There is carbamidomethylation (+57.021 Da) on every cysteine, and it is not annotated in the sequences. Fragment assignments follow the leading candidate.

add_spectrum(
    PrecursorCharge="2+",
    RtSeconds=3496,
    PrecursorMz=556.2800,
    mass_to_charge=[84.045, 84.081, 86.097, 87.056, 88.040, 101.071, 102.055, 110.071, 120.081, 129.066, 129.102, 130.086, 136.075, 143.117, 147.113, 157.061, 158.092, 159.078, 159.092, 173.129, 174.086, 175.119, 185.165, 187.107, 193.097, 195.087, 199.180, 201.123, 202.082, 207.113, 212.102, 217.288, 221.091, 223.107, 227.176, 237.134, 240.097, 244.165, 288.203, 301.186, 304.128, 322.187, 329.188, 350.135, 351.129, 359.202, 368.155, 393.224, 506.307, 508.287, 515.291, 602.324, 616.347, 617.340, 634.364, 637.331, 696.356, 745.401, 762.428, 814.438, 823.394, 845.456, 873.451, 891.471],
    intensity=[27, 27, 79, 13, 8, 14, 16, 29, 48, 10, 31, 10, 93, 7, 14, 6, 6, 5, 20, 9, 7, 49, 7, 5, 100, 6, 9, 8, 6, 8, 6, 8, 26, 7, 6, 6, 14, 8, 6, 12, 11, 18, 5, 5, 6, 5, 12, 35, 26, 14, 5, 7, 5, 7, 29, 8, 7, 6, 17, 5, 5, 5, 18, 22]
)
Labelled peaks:
  175.119 y1
  322.187 y2
  393.224 y3
  506.307 y4
  634.364 y5
  762.428 y6
  891.471 y7
  221.091 b2
  350.135 b3
  158.092 y1-NH3
  617.340 y5-NH3
  745.401 y6-NH3
  873.451 y7-H2O
  193.097 a2
  84.045 imm. Q-NH3
  86.097 imm. L/I
  101.071 imm. Q
  120.081 imm. F
  136.075 imm. Y
Possible identities:
* GYT(+27.99)QQLAFR (confidence 90%)
PTMs: formylation on T3
Formula: C50H74N14O15
Calculated monoisotopic mass: 1110.5458 Da
Precursor error: -0.3 ppm
Backbone bonds with an ion: 7 of 8
Neutral mass: 1110.545 Da

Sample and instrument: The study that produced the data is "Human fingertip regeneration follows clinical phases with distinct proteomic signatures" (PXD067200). The sample was taken from Homo sapiens. For digestion, trypsin was used. Spectra from Q Exactive HF.